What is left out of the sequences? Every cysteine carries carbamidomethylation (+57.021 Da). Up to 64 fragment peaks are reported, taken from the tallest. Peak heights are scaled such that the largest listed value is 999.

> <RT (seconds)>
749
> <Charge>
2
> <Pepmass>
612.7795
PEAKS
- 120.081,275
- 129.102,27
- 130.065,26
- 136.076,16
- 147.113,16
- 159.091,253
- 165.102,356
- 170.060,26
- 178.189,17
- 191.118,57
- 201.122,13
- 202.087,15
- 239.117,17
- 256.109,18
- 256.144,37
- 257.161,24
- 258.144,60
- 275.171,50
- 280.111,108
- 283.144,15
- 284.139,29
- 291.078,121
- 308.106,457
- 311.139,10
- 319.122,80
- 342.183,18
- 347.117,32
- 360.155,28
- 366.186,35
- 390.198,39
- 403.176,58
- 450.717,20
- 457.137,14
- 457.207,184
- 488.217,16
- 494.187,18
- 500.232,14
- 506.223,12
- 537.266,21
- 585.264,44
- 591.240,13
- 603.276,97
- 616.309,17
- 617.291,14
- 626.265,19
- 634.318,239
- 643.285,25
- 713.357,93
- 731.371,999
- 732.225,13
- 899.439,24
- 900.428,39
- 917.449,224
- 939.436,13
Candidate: FCWPPFDQK
Confidence in the match: firm, 99%
Modified residues: only the fixed ones
Theoretical neutral mass: 1223.5434 Da
Explained intensity: 78%
Backbone bonds with an ion: 7 of 8
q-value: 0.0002
Annotation: {"120.081": "immonium F", "129.102": "y1-H2O", "147.113": "y1", "159.091": "immonium W", "256.144": "int. WP-CO", "257.161": "y2-H2O", "258.144": "y2-NH3", "275.171": "y2", "280.111": "a2", "284.139": "int. WP", "308.106": "b2", "319.122": "int. CW-CO", "342.183": "int. PPF", "347.117": "int. CW", "360.155": "int. PFD", "366.186": "y6 2+", "390.198": "y3", "450.717": "y7-NH3 2+", "457.207": "int. PPFD", "488.217": "int. PFDQ", "494.187": "b3", "537.266": "y4", "585.264": "int. PPFDQ", "591.240": "b4", "616.309": "y5-H2O", "617.291": "y5-NH3", "634.318": "y5", "713.357": "y6-H2O", "731.371": "y6", "899.439": "y7-H2O", "900.428": "y7-NH3", "917.449": "y7"}

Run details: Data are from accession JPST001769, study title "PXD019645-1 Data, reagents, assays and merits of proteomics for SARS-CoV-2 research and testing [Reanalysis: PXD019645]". Digest: trypsin. Measurements were performed with Orbitrap Fusion Lumos as the instrument.